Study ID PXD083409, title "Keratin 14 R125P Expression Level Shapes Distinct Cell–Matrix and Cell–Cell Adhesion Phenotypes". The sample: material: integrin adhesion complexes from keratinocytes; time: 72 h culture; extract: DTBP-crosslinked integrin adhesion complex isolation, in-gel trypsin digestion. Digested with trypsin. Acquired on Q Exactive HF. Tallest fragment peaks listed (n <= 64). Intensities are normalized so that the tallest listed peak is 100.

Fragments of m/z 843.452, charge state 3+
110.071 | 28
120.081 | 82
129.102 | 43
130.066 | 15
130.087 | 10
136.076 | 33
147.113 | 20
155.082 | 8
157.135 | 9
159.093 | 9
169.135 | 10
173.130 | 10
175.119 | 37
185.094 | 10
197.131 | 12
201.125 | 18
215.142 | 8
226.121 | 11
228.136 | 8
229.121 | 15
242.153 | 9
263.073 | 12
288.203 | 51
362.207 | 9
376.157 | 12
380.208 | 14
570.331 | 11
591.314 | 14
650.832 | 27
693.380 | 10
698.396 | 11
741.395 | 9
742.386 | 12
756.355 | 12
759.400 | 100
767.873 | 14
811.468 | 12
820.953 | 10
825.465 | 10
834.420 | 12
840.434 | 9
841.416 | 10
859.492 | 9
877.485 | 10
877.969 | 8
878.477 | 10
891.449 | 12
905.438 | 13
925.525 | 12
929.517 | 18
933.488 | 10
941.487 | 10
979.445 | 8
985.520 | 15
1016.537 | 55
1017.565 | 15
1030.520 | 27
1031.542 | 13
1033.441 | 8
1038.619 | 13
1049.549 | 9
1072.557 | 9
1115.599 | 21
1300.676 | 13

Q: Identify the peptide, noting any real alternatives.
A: LN[Deamidated]GGKVQLNLM[Oxidation]DLVSGIPATQSQK
Estimated probability: 95%
Also possible: none in contention

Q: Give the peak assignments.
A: 129.102: y1-H2O; 130.087: y1-NH3; 147.113: y1; 201.125: a2; 229.121: b2; 362.207: y3; 376.157: int LM[Oxidation]D; 380.208: y7 2+; 570.331: b6; 591.314: y5; 650.832: b12 2+; 698.396: b7; 741.395: y7-H2O; 742.386: y7-NH3; 759.400: y7; 811.468: b8; 925.525: b9; 929.517: y9; 1016.537: y10; 1038.619: b10; 1115.599: y11; 1300.676: b12

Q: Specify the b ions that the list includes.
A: b2, b6, b7, b8, b9, b10 and b12.